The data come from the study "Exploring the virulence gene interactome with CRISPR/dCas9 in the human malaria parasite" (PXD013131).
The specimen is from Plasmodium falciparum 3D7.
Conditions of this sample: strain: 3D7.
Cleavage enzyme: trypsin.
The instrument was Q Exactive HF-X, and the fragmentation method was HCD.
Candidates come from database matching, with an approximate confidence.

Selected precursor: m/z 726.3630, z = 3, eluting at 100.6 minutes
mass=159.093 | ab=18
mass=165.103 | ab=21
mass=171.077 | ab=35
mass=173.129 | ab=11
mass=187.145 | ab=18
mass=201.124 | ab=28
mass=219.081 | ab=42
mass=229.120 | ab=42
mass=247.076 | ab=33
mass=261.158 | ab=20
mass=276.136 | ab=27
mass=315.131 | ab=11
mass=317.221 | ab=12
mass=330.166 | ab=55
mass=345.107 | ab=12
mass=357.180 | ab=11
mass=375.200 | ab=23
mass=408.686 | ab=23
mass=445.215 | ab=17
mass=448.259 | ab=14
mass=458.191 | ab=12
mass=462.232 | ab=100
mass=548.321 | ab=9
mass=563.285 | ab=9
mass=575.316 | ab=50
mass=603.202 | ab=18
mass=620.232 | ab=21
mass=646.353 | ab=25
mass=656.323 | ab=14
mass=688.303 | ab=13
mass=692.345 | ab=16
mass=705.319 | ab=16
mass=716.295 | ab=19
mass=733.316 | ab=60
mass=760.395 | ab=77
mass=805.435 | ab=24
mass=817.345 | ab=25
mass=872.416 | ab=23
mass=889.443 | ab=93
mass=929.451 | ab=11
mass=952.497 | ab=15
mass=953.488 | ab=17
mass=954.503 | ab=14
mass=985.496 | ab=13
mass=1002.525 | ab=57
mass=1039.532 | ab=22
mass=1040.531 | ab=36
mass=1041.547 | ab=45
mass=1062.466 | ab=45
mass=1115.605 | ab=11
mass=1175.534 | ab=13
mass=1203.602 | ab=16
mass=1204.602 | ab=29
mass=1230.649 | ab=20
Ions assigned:
y2+: 261.16
y3+: 375.20
y4+: 462.23
y5+: 575.32
y6+: 646.35
y7+: 760.40
y8+: 889.44
y9+: 1002.53
y10+: 1115.61
y11+: 1230.65
b2+: 276.14
b5+: 620.23
b6+: 733.32
b9+: 1062.47
y8-NH3+: 872.42
y9-NH3+: 985.50
b5-NH3+: 603.20
b6-NH3+: 716.30
b7-NH3+: 817.35
a6+: 705.32
int LS-CO: 173.13
int LS: 201.12
int ID: 229.12
int ENA: 315.13
int TID: 330.17
int DDN: 345.11
int IEN: 357.18
int DDNI: 458.19
First choice: FQDDNITIDIIENALSNNK
Match confidence: 0.99
Molecular formula: C93H149N25O35
Mass error: +1.1 ppm
Explained intensity: 63%
Protein's organism: Plasmodium falciparum
Measured neutral mass: 2176.067 Da
Order not shown by the fragments: F1-Q2, D3-N5, T7-I8, N18-K19